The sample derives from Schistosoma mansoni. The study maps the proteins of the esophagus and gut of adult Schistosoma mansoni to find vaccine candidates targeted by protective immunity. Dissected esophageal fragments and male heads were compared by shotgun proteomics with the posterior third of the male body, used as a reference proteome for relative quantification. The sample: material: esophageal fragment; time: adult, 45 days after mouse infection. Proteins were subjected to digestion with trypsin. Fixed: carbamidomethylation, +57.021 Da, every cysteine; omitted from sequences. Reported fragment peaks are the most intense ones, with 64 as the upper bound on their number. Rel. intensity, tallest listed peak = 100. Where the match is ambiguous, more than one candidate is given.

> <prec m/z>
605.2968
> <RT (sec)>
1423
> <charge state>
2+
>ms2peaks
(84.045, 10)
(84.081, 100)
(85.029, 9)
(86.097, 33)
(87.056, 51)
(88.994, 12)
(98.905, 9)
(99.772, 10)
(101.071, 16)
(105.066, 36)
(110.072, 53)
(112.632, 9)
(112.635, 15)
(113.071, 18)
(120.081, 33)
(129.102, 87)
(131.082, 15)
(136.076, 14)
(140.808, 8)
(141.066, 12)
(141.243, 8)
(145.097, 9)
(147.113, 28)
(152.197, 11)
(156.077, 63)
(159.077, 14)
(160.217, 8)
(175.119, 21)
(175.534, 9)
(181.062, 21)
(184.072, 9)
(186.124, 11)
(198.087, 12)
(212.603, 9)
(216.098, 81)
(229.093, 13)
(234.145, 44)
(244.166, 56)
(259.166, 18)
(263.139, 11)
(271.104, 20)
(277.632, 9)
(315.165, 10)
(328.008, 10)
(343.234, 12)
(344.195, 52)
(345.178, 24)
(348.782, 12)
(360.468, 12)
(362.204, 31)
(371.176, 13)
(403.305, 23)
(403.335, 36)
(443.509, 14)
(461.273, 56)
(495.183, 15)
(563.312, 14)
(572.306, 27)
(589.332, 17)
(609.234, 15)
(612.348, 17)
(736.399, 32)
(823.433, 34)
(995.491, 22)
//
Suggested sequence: GTNNSFQVQSK [firm]
PTMs: none; Formula: C50H80N16O19; Calculated mass: 1208.5786 Da; Precursor error: +0.4 ppm; Share of listed intensity explained: 45%; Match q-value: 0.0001
What each peak is: imm K-NH3 (84.08), y1-H2O (129.10), y4 (461.27), y3-H2O (344.20), imm N (87.06), y2 (234.15), y7 (823.43), imm F (120.08), y6 (736.40), y3 (362.20), y1 (147.11), y5-NH3 (572.31), y3-NH3 (345.18), y5 (589.33), imm Q (101.07), a2 (131.08), b2 (159.08), b2-H2O (141.07), VQS internal (315.17), imm Q-NH3 (84.05)